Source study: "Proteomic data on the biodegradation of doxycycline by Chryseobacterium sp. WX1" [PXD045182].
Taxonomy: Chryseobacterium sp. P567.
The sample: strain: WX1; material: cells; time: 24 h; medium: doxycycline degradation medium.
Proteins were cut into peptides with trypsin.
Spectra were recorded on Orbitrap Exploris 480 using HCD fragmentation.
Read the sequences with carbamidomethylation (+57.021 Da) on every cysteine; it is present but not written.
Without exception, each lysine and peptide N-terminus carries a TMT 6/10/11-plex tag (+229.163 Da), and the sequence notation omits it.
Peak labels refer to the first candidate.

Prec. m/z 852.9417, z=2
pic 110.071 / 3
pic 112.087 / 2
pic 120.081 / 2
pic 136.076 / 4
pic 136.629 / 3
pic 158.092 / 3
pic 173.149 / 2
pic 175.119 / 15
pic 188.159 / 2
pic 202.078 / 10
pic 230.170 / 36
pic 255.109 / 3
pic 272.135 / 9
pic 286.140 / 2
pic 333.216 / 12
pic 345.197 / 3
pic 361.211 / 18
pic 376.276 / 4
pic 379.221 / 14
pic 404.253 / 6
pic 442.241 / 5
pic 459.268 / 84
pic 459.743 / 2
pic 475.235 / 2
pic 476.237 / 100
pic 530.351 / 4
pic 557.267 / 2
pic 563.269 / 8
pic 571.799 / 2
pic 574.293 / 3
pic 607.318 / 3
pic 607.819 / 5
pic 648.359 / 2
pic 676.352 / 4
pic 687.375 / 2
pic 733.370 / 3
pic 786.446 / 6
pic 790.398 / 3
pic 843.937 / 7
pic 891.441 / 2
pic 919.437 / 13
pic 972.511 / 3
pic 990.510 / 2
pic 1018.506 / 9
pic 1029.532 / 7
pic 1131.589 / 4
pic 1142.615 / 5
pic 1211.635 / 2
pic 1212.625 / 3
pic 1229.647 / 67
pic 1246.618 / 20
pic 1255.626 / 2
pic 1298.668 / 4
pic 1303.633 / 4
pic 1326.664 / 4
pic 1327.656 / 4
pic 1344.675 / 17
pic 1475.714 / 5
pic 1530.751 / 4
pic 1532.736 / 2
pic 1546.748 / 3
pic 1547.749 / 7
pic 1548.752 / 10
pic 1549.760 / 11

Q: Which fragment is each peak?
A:
112.087: Imm-R-NH3
158.092: y1-NH3
175.119: y1
230.170: cleaved tag
272.135: y2-NH3
286.140: internal GEV
333.216: a1
361.211: b1
442.241: y4-NH3
459.268: y4
476.237: b2
557.267: y5-NH3
563.269: b3
574.293: y5
648.359: a4
676.352: b4
687.375: y6
733.370: b5
786.446: y7
790.398: b6
843.937: p-H2O^2
891.441: a7
919.437: b7
972.511: y9
990.510: a8
1018.506: b8
1029.532: y10
1131.589: b9
1142.615: y11
1211.635: y12-H2O
1212.625: y12-NH3
1229.647: y12
1246.618: b10
1303.633: b11
1326.664: y13-H2O
1327.656: y13-NH3
1344.675: y13

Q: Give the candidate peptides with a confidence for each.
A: {"MN(+0.98)SLGGEVLDGLNR": "very high, 99%"}

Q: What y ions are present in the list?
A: y1, y4, y5, y6, y7, y9, y10, y11, y12 and y13.